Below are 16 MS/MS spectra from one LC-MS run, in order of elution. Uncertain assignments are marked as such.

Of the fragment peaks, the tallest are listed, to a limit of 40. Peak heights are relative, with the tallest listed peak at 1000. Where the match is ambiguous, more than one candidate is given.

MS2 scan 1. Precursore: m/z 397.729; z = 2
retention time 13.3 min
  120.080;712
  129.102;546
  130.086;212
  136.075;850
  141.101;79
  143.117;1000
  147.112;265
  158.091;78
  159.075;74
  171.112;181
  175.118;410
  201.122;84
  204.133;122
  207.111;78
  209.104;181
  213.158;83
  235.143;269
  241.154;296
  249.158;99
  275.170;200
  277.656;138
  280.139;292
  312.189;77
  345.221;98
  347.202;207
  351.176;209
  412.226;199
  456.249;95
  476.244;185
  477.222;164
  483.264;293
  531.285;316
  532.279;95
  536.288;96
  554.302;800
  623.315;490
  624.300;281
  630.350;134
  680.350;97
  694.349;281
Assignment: (+27.99)-VIAAHAGK
Est. probability: 80%
Matched peaks: 147.112: y1; 204.133: y2; 275.170: y3; 412.226: y4; 483.264: y5; 554.302: y6; 277.656: y6 2+; 241.154: b2; 312.189: b3; 129.102: y1-H2O; 130.086: y1-NH3; 213.158: a2; 280.139: internal AAH; 351.176: internal AAHA

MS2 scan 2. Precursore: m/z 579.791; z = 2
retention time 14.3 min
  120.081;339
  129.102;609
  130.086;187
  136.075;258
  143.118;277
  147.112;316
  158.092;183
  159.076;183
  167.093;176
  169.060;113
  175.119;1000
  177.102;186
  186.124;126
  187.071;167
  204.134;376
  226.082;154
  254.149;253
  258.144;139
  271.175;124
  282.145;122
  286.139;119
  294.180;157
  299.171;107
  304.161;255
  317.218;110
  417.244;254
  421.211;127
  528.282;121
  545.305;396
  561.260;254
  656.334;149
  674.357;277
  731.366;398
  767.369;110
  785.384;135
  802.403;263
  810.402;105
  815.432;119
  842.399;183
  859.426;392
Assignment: EGIQE(+57.02)QLER
Est. probability: 70%
Matched peaks: 175.119: y1; 304.161: y2; 417.244: y3; 545.305: y4; 731.366: y5; 859.426: y6; 187.071: b2; 158.092: y1-NH3; 528.282: y4-NH3; 842.399: y6-NH3; 421.211: y6-H2O 2+; 169.060: b2-H2O; 282.145: b3-H2O; 159.076: a2; 299.171: internal GIQ

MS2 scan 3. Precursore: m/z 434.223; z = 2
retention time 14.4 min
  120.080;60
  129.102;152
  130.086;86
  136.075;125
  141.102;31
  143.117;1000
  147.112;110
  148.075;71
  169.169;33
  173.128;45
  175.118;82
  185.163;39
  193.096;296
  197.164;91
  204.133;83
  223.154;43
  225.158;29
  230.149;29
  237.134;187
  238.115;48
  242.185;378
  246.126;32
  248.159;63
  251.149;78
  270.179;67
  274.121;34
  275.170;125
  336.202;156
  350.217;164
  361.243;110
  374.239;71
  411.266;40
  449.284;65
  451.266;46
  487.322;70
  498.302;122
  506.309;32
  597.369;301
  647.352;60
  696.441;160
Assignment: (+57.02)-YC(+57.02)IVAGK
Est. probability: 90%
Matched peaks: 147.112: y1; 204.133: y2; 275.170: y3; 374.239: y4; 487.322: y5; 647.352: y6; 129.102: y1-H2O; 130.086: y1-NH3; 193.096: a1; 136.075: Y immonium

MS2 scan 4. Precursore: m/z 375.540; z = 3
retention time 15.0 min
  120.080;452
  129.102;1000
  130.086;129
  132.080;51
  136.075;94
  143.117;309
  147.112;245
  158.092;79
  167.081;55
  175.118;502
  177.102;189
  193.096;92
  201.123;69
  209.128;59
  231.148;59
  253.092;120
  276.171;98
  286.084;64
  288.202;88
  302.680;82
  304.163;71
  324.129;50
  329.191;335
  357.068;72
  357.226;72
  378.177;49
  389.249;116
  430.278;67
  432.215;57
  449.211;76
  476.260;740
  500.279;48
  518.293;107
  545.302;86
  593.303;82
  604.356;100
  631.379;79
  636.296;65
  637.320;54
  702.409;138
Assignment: (+57.02)-IDHALETIR
Est. probability: 40%
Alternatives: IDH(+57.02)ALETIR, probability 25%; ID(+57.02)HALETIR, probability 10%
The peaks do not settle the modification site.
Matched peaks, taking the likeliest candidate: 175.118: y1; 288.202: y2; 389.249: y3; 518.293: y4; 631.379: y5; 702.409: y6; 304.163: b5 2+; 158.092: y1-NH3; 500.279: y4-H2O; 143.117: a1; 324.129: internal DHA

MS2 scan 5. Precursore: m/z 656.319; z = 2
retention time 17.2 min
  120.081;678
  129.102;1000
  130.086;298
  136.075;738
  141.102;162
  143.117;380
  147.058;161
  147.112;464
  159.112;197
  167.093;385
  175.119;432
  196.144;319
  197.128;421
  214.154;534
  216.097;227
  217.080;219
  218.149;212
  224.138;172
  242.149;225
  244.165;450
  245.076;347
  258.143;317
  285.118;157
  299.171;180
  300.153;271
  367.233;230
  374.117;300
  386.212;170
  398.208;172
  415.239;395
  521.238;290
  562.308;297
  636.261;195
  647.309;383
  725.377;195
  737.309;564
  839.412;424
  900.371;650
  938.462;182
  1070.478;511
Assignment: QLGLYTDC(+57.02)E(+14.02)AK
Est. probability: 85%
Matched peaks: 147.112: y1; 218.149: y2; 521.238: y4; 636.261: y5; 737.309: y6; 900.371: y7; 1070.478: y9; 242.149: b2; 299.171: b3; 129.102: y1-H2O; 130.086: y1-NH3; 224.138: b2-H2O; 214.154: a2; 647.309: prec-H2O 2+; 136.075: Y immonium

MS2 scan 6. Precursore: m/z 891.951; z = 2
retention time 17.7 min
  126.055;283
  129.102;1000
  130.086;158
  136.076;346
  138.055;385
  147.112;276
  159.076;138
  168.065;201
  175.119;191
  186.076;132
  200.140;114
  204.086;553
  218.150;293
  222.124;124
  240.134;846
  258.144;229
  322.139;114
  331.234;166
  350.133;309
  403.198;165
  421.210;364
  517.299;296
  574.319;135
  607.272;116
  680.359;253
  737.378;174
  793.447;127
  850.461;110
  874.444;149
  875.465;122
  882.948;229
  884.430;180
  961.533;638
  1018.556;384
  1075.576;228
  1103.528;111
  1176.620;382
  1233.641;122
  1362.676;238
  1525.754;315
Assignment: EKYE(+57.02)TNPALYGELAK
Est. probability: 90%
Matched peaks: 147.112: y1; 218.150: y2; 331.234: y3; 517.299: y5; 680.359: y6; 793.447: y7; 961.533: y9; 1075.576: y10; 1176.620: y11; 1362.676: y12; 1525.754: y13; 258.144: b2; 421.210: b3; 607.272: b4; 1103.528: b9; 129.102: y1-H2O; 130.086: y1-NH3; 200.140: y2-H2O; 240.134: b2-H2O; 403.198: b3-H2O; 882.948: prec-H2O 2+; 322.139: internal YE(+57.02)-CO; 350.133: internal YE(+57.02); 136.076: Y immonium

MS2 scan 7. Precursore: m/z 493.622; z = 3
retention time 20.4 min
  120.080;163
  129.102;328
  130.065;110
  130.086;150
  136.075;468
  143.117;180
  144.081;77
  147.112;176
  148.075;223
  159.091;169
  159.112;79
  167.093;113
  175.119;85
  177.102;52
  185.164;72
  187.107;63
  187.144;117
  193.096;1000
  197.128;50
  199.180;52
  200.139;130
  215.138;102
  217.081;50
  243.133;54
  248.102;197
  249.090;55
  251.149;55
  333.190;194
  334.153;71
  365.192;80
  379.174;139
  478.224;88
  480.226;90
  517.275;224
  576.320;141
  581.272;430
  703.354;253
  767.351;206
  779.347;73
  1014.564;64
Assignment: LTLHGLVQH(+57.02)YIK
Est. probability: 35%
Matched peaks: 147.112: y1; 1014.564: y8; 576.320: y9 2+; 215.138: b2; 129.102: y1-H2O; 130.086: y1-NH3; 197.128: b2-H2O; 187.144: a2; 136.075: Y immonium

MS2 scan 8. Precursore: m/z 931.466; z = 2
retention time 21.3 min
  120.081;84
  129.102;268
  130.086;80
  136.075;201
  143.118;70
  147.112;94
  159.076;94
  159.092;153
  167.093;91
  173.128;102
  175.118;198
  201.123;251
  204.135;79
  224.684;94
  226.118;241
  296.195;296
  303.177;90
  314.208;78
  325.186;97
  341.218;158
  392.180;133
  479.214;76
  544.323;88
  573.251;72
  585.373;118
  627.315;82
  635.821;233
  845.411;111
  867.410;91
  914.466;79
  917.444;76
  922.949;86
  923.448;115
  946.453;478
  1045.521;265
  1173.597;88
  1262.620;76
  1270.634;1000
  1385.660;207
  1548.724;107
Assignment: LSIYDPQVTED(+57.02)QIQR
Est. probability: 40%
Alternatives: LSIYDPQVTE(+57.02)DQIQR, probability 35%
The peaks do not settle the modification site.
Matched peaks, taking the likeliest candidate: 175.118: y1; 303.177: y2; 544.323: y4; 845.411: y6; 946.453: y7; 1045.521: y8; 1270.634: y10; 635.821: y10 2+; 1385.660: y11; 1548.724: y12; 201.123: b2; 314.208: b3; 296.195: b3-H2O; 173.128: a2; 922.949: prec-NH3 2+; 226.118: internal PQ; 325.186: internal PQV; 392.180: internal IYD; 479.214: internal SIYD; 136.075: Y immonium; 923.448: prec-NH3 2+ isotope

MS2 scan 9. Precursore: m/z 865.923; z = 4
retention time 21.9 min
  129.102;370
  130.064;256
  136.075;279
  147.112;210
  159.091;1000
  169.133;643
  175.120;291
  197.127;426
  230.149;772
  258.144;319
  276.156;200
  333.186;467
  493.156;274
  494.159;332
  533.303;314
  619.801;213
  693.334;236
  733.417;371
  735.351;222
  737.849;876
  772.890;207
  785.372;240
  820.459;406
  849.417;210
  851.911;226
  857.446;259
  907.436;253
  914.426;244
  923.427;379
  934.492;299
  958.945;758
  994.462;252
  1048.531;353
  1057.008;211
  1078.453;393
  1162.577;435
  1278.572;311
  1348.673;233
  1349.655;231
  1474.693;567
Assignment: VRPSSAH(+57.02)DSPFFTTNSGAPVWNNNSSLTVGTR
Est. probability: 20%
Alternatives: VRPSSAHD(+57.02)SPFFTTNSGAPVWNNNSSLTVGTR, probability 10%
The peaks do not settle the modification site.
Matched peaks, taking the likeliest candidate: 175.120: y1; 333.186: y3; 533.303: y5; 733.417: y7; 820.459: y8; 934.492: y9; 1048.531: y10; 1162.577: y11; 1348.673: y12; 772.890: y14 2+; 907.436: b8; 994.462: b9; 619.801: b11 2+; 693.334: b12 2+; 923.427: b17 2+; 958.945: b18 2+; 1057.008: b20 2+; 735.351: b13-NH3 2+; 785.372: b14-H2O 2+; 914.426: b17-H2O 2+; 169.133: internal PV-CO; 197.127: internal PV; 258.144: internal TVG; 159.091: W immonium

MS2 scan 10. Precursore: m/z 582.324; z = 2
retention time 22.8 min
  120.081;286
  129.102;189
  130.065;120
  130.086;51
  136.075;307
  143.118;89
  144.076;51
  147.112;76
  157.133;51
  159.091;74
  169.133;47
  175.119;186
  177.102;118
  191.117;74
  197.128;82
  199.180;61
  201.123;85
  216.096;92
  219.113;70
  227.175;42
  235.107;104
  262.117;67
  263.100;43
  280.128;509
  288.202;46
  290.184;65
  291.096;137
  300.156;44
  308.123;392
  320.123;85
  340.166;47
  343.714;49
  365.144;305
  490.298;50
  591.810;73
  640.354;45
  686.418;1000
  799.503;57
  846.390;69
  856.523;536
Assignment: (+57.02)-SYGLPVITTR
Est. probability: 50%
Matched peaks: 175.119: y1; 490.298: y4; 686.418: y6; 343.714: y6 2+; 799.503: y7; 856.523: y8; 308.123: b2; 365.144: b3; 280.128: a2; 169.133: internal PV-CO; 197.128: internal PV; 136.075: Y immonium

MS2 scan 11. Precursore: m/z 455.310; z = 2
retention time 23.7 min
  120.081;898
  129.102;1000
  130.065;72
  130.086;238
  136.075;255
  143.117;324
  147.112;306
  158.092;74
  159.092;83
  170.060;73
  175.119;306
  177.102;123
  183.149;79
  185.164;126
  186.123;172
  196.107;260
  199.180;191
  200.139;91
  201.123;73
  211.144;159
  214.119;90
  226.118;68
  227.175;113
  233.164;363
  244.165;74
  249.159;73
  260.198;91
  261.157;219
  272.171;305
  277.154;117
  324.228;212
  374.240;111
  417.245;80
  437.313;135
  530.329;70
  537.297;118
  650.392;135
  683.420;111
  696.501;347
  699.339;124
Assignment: (+27.99)-GKPLLLLK
Est. probability: 35%
Matched peaks: 147.112: y1; 260.198: y2; 696.501: y6; 214.119: b2; 129.102: y1-H2O; 130.086: y1-NH3; 196.107: b2-H2O; 186.123: a2

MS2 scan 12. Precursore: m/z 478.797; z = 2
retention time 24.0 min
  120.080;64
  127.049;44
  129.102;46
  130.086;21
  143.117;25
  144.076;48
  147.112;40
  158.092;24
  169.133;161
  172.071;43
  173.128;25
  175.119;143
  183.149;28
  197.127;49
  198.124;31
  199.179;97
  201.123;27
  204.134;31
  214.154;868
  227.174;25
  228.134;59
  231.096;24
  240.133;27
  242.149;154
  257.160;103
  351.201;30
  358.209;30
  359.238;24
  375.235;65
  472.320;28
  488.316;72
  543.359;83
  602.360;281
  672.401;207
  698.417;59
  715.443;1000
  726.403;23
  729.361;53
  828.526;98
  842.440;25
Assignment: QILKE(+57.02)IR
Est. probability: 60%
Alternatives: QILK(+57.02)EIR, probability 5%
The peaks do not settle the modification site.
Matched peaks, taking the likeliest candidate: 175.119: y1; 602.360: y4; 715.443: y5; 828.526: y6; 242.149: b2; 158.092: y1-NH3; 698.417: y5-NH3; 214.154: a2; 199.179: internal IL-CO; 227.174: internal IL

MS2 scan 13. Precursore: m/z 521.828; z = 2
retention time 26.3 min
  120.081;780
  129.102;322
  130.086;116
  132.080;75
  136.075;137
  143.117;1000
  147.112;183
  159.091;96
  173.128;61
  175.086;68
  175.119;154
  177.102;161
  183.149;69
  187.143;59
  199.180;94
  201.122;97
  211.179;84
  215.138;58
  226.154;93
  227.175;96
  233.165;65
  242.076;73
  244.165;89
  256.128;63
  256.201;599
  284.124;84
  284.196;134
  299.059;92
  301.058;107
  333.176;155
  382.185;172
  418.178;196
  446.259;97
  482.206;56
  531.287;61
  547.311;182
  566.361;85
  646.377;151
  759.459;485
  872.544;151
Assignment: (+57.02)-LLLVTLGEK
Est. probability: 85%
Matched peaks: 147.112: y1; 333.176: y3; 446.259: y4; 547.311: y5; 646.377: y6; 759.459: y7; 872.544: y8; 284.196: b2; 129.102: y1-H2O; 130.086: y1-NH3; 143.117: a1; 256.201: a2; 173.128: internal VT-CO; 187.143: internal TL-CO; 199.180: internal LL-CO; 201.122: internal VT; 215.138: internal TL; 227.175: internal LL

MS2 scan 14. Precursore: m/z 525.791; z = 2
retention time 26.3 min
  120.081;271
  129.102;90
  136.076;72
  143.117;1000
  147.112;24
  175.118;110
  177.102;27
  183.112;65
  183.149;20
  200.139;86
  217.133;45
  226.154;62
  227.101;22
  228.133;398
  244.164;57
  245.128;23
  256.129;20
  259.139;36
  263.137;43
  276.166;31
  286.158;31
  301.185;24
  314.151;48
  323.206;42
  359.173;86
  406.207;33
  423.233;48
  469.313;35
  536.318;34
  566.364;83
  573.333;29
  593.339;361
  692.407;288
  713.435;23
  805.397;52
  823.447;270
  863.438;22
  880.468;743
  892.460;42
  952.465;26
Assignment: (+57.02)-IGMVGLFTR
Est. probability: 85%
Matched peaks: 175.118: y1; 276.166: y2; 423.233: y3; 536.318: y4; 593.339: y5; 692.407: y6; 823.447: y7; 880.468: y8; 228.133: b2; 359.173: b3; 259.139: y2-NH3; 406.207: y3-NH3; 863.438: y8-NH3; 143.117: a1; 200.139: a2; 120.081: F immonium

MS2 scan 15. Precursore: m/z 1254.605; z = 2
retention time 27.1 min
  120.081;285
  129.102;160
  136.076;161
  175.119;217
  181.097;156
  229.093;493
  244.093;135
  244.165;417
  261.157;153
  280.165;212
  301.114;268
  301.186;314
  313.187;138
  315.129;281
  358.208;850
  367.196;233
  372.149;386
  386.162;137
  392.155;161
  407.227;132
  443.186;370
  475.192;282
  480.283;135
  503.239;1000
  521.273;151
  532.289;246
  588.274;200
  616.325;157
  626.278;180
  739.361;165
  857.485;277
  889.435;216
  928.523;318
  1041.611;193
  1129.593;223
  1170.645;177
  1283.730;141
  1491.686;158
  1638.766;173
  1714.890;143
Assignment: YFSPVYLFDEGSTISWIPC(+71.04)GR
Est. probability: 40%
Matched peaks: 175.119: y1; 503.239: y4; 616.325: y5; 889.435: y7; 1491.686: y13; 1638.766: y14; 120.081: F immonium; 136.076: Y immonium

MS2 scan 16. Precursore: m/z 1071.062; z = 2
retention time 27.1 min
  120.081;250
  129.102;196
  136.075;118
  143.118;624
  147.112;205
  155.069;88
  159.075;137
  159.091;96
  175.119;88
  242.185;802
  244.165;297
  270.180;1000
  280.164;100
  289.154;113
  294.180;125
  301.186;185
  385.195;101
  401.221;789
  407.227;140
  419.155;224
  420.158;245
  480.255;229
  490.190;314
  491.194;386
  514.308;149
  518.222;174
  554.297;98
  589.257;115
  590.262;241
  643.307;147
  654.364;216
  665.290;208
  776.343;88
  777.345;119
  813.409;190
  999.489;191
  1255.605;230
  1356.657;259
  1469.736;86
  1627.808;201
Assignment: (+57.02)-IVMIGTLTGAQWGLYDAFK
Est. probability: 65%
Matched peaks: 147.112: y1; 294.180: y2; 643.307: y5; 813.409: y7; 999.489: y8; 1255.605: y11; 1356.657: y12; 1469.736: y13; 1627.808: y15; 270.180: b2; 401.221: b3; 514.308: b4; 129.102: y1-H2O; 654.364: b6-H2O; 143.118: a1; 242.185: a2; 159.075: internal GT; 120.081: F immonium; 136.075: Y immonium; 159.091: W immonium

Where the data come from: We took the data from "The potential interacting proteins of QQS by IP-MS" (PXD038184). Organism: Arabidopsis thaliana. The study looks for proteins that interact with QQS during Arabidopsis pollen development. Anther proteins from wild type and from plants overexpressing tagged QQS (35S:QQS-Flag or 35S:QQS-GFP) at flower stages 12-15 were immunoprecipitated with anti-Flag or GFP-Trap beads and analysed by mass spectrometry. Experimental condition: material: anthers; time: flower stage 12-15; extract: immunoprecipitate. Enzymatic digestion was performed using trypsin. Spectra were recorded on LTQ using HCD fragmentation.